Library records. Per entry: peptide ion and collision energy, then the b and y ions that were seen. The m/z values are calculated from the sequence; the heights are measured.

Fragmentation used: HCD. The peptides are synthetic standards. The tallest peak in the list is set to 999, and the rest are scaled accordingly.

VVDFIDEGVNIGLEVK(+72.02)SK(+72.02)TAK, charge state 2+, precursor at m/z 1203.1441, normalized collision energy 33
147.113 65 y1
199.144 201 b2
218.150 51 y2
314.171 787 b3
319.198 169 y3
461.239 323 b4
519.314 210 y4
574.324 91 b5
606.346 525 y5
689.350 76 b6
806.462 400 y6
818.393 45 b7
875.415 120 b8
905.530 249 y7
974.483 45 b9
1034.573 260 y8
1088.526 26 b10
1147.657 110 y9
1201.610 46 b11
1204.678 999 y10
1317.762 255 y11
1371.715 17 b13
1431.805 439 y12
1530.874 82 y13
1587.895 253 y14
1716.938 85 y15
1831.965 129 y16
1945.049 23 y17

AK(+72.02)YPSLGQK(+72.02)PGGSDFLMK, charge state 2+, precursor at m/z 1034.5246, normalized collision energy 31
147.113 401 y1
272.160 999 b2
278.153 125 y2
391.237 38 y3
435.224 350 b3
538.306 94 y4
559.298 39 b9^2+
636.335 70 b11^2+
640.321 27 y11^2+
725.374 70 y13^2+
732.393 26 b6
740.365 133 y6
789.414 84 b7
797.386 58 y7
817.416 351 y15^2+
854.408 101 y8
898.948 152 y16^2+
951.460 637 y9
1117.589 56 b9
1151.577 85 y10
1279.635 18 y11
1328.684 26 b12
1336.657 191 y12
1449.741 11 y13
1536.773 24 y14
1633.825 135 y15
1790.896 6 b16

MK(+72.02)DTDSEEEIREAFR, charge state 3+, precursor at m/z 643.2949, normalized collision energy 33
175.119 66 y1
322.187 12 y2
332.164 98 b2
339.688 4 y5^2+
393.224 41 y3
396.230 72 y6^2+
447.191 42 b3
460.751 33 y7^2+
522.267 23 y4
525.272 61 y8^2+
548.238 3 b4
589.794 17 y9^2+
633.310 299 y10^2+
663.265 6 b5
678.368 2 y5
690.823 104 y11^2+
703.809 3 b11^2+
741.347 381 y12^2+
791.452 9 y6
798.860 999 y13^2+
803.849 16 b13^2+
898.919 314 y14^2+
920.495 3 y7

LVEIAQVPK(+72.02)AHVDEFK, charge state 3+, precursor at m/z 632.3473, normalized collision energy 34
147.113 77 y1
213.160 408 b2
294.181 113 y2
342.202 264 b3
423.224 28 y3
455.286 20 b4
538.251 54 y4
571.796 489 y9^2+
621.330 83 y10^2+
637.319 52 y5
654.382 6 b6
720.878 38 y12^2+
774.378 123 y6
777.420 13 y13^2+
841.941 5 y14^2+
845.415 145 y7
1045.531 55 y8
1142.584 999 y9
1241.652 137 y10
1369.711 11 y11
1440.748 33 y12

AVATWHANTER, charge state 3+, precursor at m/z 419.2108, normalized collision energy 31
171.113 473 b2
175.119 383 y1
242.150 28 b3
295.648 5 y5^2+
304.162 98 y2
343.198 12 b4
364.178 771 y6^2+
405.209 46 y3
457.217 293 y7^2+
507.741 241 y8^2+
519.252 154 y4
529.277 6 b5
543.260 999 y9^2+
590.289 685 y5
592.794 69 y10^2+
727.348 467 y6
737.373 7 b7
913.427 111 y7
952.464 3 b9
1014.475 3 y8

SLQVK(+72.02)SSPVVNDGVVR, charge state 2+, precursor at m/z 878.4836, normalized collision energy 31
175.119 314 y1
201.123 366 b2
274.187 50 y2
329.182 915 b3
428.250 558 b4
429.246 164 y8^2+
430.277 480 y4
545.304 10 y5
606.335 29 b11^2+
628.366 206 b5
659.347 295 y6
664.862 59 y12^2+
715.398 54 b6
758.416 172 y7
802.430 36 b7
857.484 24 y8
954.537 999 y9
1041.569 337 y10
1128.601 949 y11
1328.717 372 y12
1427.785 262 y13
1555.844 7 y14

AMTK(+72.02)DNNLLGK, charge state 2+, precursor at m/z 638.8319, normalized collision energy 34
147.113 206 y1
203.085 421 b2
204.134 999 y2
304.133 84 b3
317.218 497 y3
430.302 127 y4
487.269 115 y8^2+
537.793 154 y9^2+
544.345 95 y5
603.313 22 y10^2+
619.276 27 b5
658.388 272 y6
773.415 908 y7
847.361 26 b7
960.445 35 b8
973.531 492 y8
1074.579 721 y9

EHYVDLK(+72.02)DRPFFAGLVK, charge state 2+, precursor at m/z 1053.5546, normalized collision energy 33
147.113 164 y1
246.181 161 y2
267.109 999 b2
416.287 108 y4
430.172 930 b3
487.324 71 y5
529.241 74 b4
644.267 172 b5
757.352 61 b6
810.396 73 b12^2+
845.915 98 b13^2+
874.426 247 b14^2+
920.504 98 y15^2+
930.968 93 b15^2+
980.502 58 b16^2+
989.033 118 y16^2+
1034.615 263 y9
1072.495 74 b8
1149.641 127 y10
1349.758 196 y11
1462.842 277 y12
1472.717 73 b11
1577.869 437 y13
1619.785 60 b12
1676.937 351 y14
1840.000 290 y15
1860.928 50 b15